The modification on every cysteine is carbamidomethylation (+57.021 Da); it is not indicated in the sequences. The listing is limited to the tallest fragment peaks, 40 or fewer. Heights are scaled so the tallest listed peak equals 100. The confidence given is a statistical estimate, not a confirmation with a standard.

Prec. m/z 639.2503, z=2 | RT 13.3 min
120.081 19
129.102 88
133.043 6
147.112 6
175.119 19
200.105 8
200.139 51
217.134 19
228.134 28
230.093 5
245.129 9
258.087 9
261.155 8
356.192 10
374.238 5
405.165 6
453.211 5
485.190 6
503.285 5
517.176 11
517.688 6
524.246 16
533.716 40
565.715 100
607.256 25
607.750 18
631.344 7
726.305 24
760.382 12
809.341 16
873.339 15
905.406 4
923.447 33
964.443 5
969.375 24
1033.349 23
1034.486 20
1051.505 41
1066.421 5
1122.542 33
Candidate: FPCM(ox)SDAYDR (0.99)
Mass error: +0.6 ppm | Backbone bonds with an ion: 7 of 9 | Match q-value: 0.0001 | Residues the ladder does not order: S5-D6, Y8-D9
Fragment annotation:
565.72	y9²⁺
533.72	y9-CH4SO²⁺
726.31	y6
969.38	y8-CH4SO
120.08	imm F
175.12	y1
217.13	a2
809.34	y7-CH4SO
524.25	y4
873.34	y7
245.13	b2
133.04	imm C(cam)
1066.42	y9-CH4SO
453.21	y3

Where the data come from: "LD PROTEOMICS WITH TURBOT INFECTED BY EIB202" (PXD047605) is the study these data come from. Material from Scophthalmus maximus was analysed. Sample details: material: liver lipid droplets; time: 48 hours post-injection; treatment: PBS injection (control). The peptides come from proteins digested with trypsin. Fragmentation: HCD; instrument: Q Exactive HF.